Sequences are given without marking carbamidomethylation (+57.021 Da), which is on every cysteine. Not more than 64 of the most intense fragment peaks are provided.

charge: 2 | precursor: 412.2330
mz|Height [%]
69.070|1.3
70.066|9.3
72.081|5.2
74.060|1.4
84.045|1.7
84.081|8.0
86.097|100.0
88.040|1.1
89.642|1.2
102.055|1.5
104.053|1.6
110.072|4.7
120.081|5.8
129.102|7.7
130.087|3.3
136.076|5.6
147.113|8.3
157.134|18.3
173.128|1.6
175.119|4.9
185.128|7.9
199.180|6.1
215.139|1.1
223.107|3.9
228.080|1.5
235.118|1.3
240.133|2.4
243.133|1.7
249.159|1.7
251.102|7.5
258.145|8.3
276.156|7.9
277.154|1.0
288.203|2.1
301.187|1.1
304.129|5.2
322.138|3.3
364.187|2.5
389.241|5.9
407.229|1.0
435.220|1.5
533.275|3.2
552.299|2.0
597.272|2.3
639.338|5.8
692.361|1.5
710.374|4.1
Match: LASYIEK 0.80; LASYLEK 0.15
I/L variants: identical fragment masses.
Precursor neutral mass: 822.451 Da
Peak labels (top candidate):
imm E-H2O 84.045
imm K-NH3 84.081
imm L/I 86.097
imm E 102.055
y1-H2O 129.102
y1-NH3 130.087
imm Y 136.076
y1 147.113
a2 157.134
b2 185.128
int. IE-CO 215.139
int. SY-CO 223.107
int. IE 243.133
int. YI-CO 249.159
int. SY 251.102
y2-H2O 258.145
y2 276.156
int. YI 277.154
int. ASY-H2O 304.129
int. ASY 322.138
int. SYI 364.187
y3 389.241
a4 407.229
b4 435.220
y4 552.299
y5 639.338
y6-H2O 692.361
y6 710.374

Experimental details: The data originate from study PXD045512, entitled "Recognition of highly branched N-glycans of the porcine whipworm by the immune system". Material from Trichuris suis was analysed. SDS-PAGE band excised, reduced, alkylated, in-gel trypsin digestion; nano-LC on Acclaim PepMap C18 (25 cm) with acetonitrile/formic acid gradient; Q Exactive HF Orbitrap, positive mode, top-10 HCD data-dependent acquisition. Proteins were subjected to digestion with trypsin.